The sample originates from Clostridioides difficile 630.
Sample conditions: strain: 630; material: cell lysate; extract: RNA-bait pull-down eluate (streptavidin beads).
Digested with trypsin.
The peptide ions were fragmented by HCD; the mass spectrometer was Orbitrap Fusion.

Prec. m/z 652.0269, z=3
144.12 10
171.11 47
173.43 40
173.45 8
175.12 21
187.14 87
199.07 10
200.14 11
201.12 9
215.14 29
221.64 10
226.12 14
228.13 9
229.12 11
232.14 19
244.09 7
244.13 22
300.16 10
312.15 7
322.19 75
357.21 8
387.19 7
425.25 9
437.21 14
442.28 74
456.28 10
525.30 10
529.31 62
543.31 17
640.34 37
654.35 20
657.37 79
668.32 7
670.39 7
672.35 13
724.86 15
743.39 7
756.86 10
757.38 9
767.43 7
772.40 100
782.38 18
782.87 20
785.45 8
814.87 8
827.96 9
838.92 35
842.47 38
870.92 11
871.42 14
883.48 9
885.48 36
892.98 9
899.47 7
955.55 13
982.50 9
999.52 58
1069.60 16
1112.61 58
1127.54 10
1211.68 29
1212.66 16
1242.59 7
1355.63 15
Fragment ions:
* 175.12 = y1+ +R
* 232.14 = y2+ +G
* 442.28 = y4+ +PI
* 221.64 = y4++
* 529.31 = y5+ +S
* 657.37 = y6+ +Q
* 772.40 = y7+ +D
* 885.48 = y8+ +I
* 999.52 = y9+ +N
* 1112.61 = y10+ +I
* 1211.68 = y11+ +V
* 670.39 = y12++ +K
* 827.96 = y15++ +SID
* 171.11 = b2+ +GI
* 300.16 = b3+ +E
* 387.19 = b4+ +S
* 743.39 = b7+ +IDK
* 842.47 = b8+ +V
* 955.55 = b9+ +I
* 1069.60 = b10+ +N
* 425.25 = y4-NH3+
* 640.34 = y6-NH3+
* 982.50 = y9-NH3+
* 883.48 = y16-H2O++
* 200.14 = int IN-CO
* 201.12 = int SI
* 228.13 = int IN
* 229.12 = int ID
* 244.09 = int DQ
* 244.13 = int DK
* 357.21 = int IDK
* 456.28 = int IDKV
Possible sequences:
#1 GIESIDKVINIDQSPIGR [high, 99%]
Modified residues: none | Chemical formula: C84H144N24O29 | Theoretical neutral mass: 1953.0531 Da | Mass error: +2.9 ppm | Cleavages seen: 14 of 17 | Protein match: UvrABC system protein A (uvrA, Q180Q9) | Position in protein: 678-695 | Species: Clostridioides difficile | Precursor neutral mass: 1953.059 Da | Order taken from the database: G1-I2, I5-D6, P15-I16